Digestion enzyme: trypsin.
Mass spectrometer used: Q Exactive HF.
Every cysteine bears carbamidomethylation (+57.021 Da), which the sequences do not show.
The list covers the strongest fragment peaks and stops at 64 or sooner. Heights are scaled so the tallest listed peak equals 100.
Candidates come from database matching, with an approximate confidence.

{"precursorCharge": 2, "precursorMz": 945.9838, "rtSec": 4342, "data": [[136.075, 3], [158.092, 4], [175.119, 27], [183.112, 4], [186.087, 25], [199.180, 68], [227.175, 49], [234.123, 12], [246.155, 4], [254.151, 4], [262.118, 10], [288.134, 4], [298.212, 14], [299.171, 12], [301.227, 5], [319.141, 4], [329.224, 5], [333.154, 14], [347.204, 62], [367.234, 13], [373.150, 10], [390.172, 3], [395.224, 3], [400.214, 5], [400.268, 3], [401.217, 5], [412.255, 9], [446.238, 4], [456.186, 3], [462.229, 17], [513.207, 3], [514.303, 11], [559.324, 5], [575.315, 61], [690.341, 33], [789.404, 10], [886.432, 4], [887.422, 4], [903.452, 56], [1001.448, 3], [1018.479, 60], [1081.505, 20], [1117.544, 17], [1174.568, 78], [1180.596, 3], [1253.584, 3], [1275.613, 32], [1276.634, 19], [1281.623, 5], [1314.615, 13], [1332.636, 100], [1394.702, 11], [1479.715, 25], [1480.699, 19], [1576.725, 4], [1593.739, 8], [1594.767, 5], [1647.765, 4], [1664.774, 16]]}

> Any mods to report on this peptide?
Modifications to report: none.

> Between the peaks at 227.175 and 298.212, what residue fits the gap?
The gap comes to 71.037. The residue that fits is alanine (A), residue mass 71.037.

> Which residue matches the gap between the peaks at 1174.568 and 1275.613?
Gap of 101.045 observed, consistent with residue mass 101.048 for threonine (T).

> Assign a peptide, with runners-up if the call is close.
  LIANFGTGVDNVDLDTAR (99%)

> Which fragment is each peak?
y1-NH3 = 158.092 | y1 = 175.119 | int(AN) = 186.087 | a2 = 199.180 | b2 = 227.175 | int(NF-CO) = 234.123 | y2 = 246.155 | int(NF) = 262.118 | b3 = 298.212 | int(IAN) = 299.171 | int(NFG) = 319.141 | int(ANF) = 333.154 | y3 = 347.204 | b4-NH3 = 395.224 | b4 = 412.255 | int(IANF) = 446.238 | y4 = 462.229 | b5 = 559.324 | y5 = 575.315 | y6 = 690.341 | y7 = 789.404 | y8-NH3 = 886.432 | y8 = 903.452 | y9-NH3 = 1001.448 | y9 = 1018.479 | y10 = 1117.544 | y11 = 1174.568 | y12 = 1275.613 | y13-H2O = 1314.615 | y13 = 1332.636 | y14 = 1479.715 | y15-NH3 = 1576.725 | y15 = 1593.739 | y16-NH3 = 1647.765 | y16 = 1664.774

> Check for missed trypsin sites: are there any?
Missed cleavages: none.

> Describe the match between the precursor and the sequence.
The m/z calculates to 945.9814, so the error is +2.5 ppm.

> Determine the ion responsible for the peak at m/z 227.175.
The ion b2 accounts for m/z 227.175: the first 2 residues (LI), charge 1+.

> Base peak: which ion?
Ion y13 is the peak at m/z 1332.636: the last 13 residues (GTGVDNVDLDTAR), charge 1+.